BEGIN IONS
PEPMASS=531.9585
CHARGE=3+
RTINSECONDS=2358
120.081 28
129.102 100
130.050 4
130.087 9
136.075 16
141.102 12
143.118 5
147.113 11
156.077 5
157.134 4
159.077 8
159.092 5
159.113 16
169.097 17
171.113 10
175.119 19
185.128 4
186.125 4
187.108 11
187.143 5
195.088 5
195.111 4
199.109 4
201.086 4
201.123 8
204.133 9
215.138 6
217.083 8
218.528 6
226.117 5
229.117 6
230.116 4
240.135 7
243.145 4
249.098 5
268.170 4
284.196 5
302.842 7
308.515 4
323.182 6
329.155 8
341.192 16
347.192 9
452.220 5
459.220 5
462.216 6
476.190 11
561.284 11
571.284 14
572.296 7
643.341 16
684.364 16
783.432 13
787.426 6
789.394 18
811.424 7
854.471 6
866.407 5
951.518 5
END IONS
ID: KNSEIAPAVLTEHGK
Certainty: 99%
Modifications: none | Elemental formula: C69H116N20O23 | Calculated monoisotopic mass: 1592.8522 Da | Precursor mass error: +0.9 ppm | Cleavages seen: 11 of 14 | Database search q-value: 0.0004 | Observed mass: 1592.854 Da
Explained peaks: 129.102 y1-H2O; 130.087 y1-NH3; 147.113 y1; 186.125 y2-H2O; 187.108 y2-NH3; 204.133 y2; 226.117 b2-NH3; 230.116 b4++; 240.135 int. APA; 243.145 b2; 284.196 int. AVL; 323.182 y3-H2O; 341.192 y3; 452.220 y4-H2O; 459.220 b4; 571.284 y5; 572.296 b5; 643.341 b6; 684.364 y6; 783.432 y7; 811.424 b8; 854.471 y8; 951.518 y9

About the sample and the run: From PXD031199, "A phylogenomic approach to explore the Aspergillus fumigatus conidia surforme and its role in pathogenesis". The sample: material: conidial surface peptides (trypsin shaving); medium: potato dextrose agar. Proteins were cut into peptides with trypsin. What were the spectra measured on? Q Exactive HF.